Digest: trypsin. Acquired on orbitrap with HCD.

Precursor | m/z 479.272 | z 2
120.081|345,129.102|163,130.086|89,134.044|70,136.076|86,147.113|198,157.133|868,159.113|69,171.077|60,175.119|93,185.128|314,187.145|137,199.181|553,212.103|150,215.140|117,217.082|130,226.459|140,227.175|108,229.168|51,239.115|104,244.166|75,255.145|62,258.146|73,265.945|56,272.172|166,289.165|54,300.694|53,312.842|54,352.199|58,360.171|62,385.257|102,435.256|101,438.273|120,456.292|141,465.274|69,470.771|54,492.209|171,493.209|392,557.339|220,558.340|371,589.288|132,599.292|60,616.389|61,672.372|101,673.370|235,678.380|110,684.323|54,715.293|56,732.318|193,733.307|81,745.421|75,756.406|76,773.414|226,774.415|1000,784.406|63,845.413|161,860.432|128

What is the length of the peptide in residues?
9 residues long.

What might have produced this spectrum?
ALTDTALPR
P(correct): 0.99

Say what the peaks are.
[(175.119, "y1"), (272.172, "y2"), (385.257, "y3"), (456.292, "y4"), (557.339, "y5"), (672.372, "y6"), (773.414, "y7"), (185.128, "b2"), (255.145, "y2-NH3"), (157.133, "a2")]

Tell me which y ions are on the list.
y1, y2, y3, y4, y5, y6 and y7.

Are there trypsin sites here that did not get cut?
Zero.

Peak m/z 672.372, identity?
The signal at m/z 672.372 corresponds to y6, namely the last 6 residues (DTALPR), charge 1+.

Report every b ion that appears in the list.
b2.